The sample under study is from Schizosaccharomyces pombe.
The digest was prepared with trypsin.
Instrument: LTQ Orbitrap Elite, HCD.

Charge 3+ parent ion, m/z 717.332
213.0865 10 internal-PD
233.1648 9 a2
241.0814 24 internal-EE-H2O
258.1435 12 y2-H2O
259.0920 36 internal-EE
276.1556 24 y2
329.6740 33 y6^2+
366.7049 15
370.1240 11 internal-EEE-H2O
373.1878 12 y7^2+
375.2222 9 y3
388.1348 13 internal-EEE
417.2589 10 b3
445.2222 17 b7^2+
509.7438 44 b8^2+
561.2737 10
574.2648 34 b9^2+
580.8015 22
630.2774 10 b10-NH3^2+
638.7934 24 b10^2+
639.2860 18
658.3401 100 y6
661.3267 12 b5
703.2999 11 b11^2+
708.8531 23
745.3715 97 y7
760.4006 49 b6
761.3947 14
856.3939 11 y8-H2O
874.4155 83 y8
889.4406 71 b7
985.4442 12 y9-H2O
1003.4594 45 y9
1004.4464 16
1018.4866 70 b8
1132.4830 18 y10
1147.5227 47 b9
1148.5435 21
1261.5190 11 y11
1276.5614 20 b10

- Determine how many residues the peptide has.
  18 amino acid residues.

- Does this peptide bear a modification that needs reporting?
  No modifications to list.

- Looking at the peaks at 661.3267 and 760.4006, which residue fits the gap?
  The gap comes to 99.0739. The residue that fits is valine (V), residue mass 99.0684.

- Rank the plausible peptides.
  FLREDVEEEEESPDAVEK (confidence 99%)

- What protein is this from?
  Putative G3BP-like protein (nxt3, O94260), residues 134 to 151.

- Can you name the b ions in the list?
  b3, b5, b6, b7, b8, b9, b10 and b11.

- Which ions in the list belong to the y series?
  y2, y3, y6, y7, y8, y9, y10 and y11.